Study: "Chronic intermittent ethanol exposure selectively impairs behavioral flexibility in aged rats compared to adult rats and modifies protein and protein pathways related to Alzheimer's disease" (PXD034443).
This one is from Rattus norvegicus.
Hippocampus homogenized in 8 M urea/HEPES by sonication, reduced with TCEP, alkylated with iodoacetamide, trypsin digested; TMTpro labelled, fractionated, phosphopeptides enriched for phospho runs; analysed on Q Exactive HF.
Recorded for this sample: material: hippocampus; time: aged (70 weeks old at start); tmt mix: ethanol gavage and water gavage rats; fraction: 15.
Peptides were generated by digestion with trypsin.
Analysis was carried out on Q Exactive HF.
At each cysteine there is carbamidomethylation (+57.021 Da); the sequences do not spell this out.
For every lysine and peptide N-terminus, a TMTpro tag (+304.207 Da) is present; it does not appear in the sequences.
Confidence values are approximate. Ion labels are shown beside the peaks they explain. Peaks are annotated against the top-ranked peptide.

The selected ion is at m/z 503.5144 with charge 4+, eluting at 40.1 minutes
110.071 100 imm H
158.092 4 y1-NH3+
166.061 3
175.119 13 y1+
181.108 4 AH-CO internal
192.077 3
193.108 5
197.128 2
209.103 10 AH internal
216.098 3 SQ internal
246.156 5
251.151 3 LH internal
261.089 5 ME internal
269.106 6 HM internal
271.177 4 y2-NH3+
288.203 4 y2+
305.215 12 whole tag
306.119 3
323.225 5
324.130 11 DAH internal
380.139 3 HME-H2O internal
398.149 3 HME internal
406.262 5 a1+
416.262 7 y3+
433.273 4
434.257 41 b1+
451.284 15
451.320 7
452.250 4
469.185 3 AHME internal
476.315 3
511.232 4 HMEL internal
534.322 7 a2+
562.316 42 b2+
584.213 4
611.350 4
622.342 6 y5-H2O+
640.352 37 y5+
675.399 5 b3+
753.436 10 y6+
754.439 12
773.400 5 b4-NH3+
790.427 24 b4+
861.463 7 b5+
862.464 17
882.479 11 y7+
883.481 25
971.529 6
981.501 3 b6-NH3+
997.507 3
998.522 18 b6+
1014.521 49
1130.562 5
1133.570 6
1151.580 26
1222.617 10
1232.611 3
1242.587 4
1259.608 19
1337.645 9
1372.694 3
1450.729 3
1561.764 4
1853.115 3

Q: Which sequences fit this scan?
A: {"EQLDAHMELHSQLR": 0.99}

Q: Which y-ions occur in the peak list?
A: y1, y2, y3, y5, y6 and y7.

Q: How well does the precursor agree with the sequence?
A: From the calculated m/z, 503.5142, an error of +0.4 ppm follows.

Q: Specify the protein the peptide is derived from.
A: Microtubule-actin cross-linking factor 1 (Macf1, D3ZHV2), residues 4412 to 4425.